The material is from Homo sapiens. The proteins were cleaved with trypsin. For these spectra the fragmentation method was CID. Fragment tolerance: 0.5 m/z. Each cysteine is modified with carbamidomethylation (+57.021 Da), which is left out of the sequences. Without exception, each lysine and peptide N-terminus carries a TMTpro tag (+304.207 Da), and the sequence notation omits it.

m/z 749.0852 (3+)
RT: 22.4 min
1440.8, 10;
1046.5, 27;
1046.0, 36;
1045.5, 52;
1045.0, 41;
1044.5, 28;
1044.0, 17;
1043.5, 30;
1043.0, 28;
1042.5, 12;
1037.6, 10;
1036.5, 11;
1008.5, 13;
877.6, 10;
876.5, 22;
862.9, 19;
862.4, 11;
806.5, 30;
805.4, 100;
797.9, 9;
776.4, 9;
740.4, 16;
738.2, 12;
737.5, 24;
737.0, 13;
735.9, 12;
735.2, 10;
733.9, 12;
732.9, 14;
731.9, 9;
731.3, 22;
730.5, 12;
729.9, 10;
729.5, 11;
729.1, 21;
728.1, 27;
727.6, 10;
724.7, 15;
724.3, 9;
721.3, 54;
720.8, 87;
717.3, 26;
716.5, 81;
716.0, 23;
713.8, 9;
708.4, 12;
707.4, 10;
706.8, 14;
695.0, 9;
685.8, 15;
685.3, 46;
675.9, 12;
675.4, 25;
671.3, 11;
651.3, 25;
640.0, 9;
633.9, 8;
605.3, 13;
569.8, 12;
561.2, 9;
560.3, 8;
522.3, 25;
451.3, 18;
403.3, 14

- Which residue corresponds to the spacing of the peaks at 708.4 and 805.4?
  gap=97.0; residue=proline (P); residue mass=97.1

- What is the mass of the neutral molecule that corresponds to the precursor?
  2244.234 Da, the result of (m/z minus 1.00728) times 3.

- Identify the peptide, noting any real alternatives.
  KGAEGSACAPGEAK [very strong]

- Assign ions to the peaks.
  y5++ = 403.3; y1 = 451.3; y2 = 522.3; b7++ = 605.3; y3 = 651.3; b8++ = 685.3; y4 = 708.4; b9++ = 720.8; b1 = 737.5; b11++ = 797.9; y5 = 805.4; y5 M+1 = 806.5; b12++ = 862.9; y6 = 876.5; y6 M+1 = 877.6; y7 = 1036.5; b9 = 1440.8